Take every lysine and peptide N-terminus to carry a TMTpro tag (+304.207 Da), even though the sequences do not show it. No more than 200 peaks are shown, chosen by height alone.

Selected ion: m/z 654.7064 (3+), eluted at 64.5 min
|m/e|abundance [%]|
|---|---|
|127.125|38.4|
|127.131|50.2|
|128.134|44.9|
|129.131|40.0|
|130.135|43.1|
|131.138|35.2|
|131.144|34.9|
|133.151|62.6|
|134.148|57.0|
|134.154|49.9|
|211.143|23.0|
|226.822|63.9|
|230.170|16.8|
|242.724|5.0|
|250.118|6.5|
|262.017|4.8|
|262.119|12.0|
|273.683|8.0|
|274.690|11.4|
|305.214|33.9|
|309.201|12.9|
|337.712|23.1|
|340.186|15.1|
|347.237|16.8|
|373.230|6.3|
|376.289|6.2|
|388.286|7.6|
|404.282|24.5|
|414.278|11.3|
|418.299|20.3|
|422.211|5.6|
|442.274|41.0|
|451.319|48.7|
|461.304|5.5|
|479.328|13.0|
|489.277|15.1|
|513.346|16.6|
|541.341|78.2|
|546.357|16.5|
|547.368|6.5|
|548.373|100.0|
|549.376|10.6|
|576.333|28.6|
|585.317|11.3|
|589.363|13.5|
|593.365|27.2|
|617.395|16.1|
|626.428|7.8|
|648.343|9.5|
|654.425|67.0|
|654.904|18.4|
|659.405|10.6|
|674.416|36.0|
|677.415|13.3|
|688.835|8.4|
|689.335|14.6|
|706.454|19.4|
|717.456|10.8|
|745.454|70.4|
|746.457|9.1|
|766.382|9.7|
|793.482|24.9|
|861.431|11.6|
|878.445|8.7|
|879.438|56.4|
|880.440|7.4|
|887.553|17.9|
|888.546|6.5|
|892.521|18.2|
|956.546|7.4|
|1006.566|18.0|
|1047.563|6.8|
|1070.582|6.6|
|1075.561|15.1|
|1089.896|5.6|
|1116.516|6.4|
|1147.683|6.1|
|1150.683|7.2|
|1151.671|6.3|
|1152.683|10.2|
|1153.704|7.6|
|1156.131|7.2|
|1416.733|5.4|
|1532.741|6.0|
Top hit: VGN[Deamidated]STDPVPLEPK
ID confidence: 0.99
Monoisotopic mass: 1961.0967 Da | Intensity explained: 48% | Backbone bonds with an ion: 8 of 12 | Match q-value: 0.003 | Taxon: Bdellovibrio bacteriovorus | Observed mass: 1961.097 Da
Ion assignments:
- tag reporter, 127.13
- tag reporter, 127.13
- tag reporter, 128.13
- tag reporter, 129.13
- tag reporter, 130.14
- tag reporter, 131.14
- tag reporter, 131.14
- tag reporter, 133.15
- tag reporter, 134.15
- tag reporter, 134.15
- y2 2+, 274.69
- tag ion, 305.21
- internal PLE, 340.19
- a1, 376.29
- b1, 404.28
- y1, 451.32
- b2, 461.30
- y2, 548.37
- y2 isotope, 549.38
- b3, 576.33
- y3-H2O, 659.41
- y3, 677.42
- b6-H2O, 861.43
- b6, 879.44
- b6 isotope, 880.44
- y5, 887.55
- a8, 1047.56
- b8, 1075.56

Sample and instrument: Enzymatic digestion was performed using trypsin. Mass spectrometer used: Orbitrap Fusion Lumos.